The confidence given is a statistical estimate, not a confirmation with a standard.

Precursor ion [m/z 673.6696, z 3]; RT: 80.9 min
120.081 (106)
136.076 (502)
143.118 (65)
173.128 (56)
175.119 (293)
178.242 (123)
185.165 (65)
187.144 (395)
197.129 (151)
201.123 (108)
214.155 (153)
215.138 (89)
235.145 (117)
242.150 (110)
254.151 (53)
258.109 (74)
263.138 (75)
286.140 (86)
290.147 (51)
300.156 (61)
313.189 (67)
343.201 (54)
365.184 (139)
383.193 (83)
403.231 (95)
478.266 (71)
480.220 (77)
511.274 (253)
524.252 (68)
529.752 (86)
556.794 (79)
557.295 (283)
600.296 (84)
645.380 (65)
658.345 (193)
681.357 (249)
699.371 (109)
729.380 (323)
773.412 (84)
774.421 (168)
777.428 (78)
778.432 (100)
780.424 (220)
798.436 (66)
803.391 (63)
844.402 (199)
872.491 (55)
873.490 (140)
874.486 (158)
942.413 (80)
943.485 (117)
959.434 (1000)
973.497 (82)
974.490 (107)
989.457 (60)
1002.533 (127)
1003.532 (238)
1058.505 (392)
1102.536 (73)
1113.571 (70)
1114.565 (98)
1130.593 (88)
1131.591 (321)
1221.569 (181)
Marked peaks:
175.119,y1 +R
511.274,y5
658.345,y6 +F
729.380,y7 +A
844.402,y8 +D
959.434,y9 +N[Deamidated]
480.220,y9++
1058.505,y10 +V
529.752,y10++
1221.569,y11 +Y
242.150,b2 +QL
313.189,b3 +A
699.371,b7
798.436,b8 +V
942.413,y9-NH3
383.193,b4-NH3
681.357,b7-H2O
780.424,b8-H2O
943.485,b9-H2O
214.155,a2
173.128,SL-CO internal
201.123,SL internal
235.145,VY-CO internal
263.138,VY internal
286.140,ADV internal
300.156,LAD internal
343.201,ASLA internal
120.081,imm(F)
136.076,imm(Y)
Rank 1: QLASLADVYVN[Deamidated]DAFGAAHR
Probability correct: 0.99
Also possible: n/a
Mods: deamidation on N11 | Formula: C89H135N25O29 | Matched intensity: 57% | Bonds covered: 11 of 18 | Neutral mass: 2017.987 Da | Stretches of unproven order: Q1-L2, S4-D7, G15-H18

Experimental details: The sample analysed here came from Moorella thermoacetica ATCC 39073. The sample: strain: ATCC 39073. The digesting enzyme was trypsin. How were the spectra acquired? On Orbitrap Fusion Lumos, using HCD.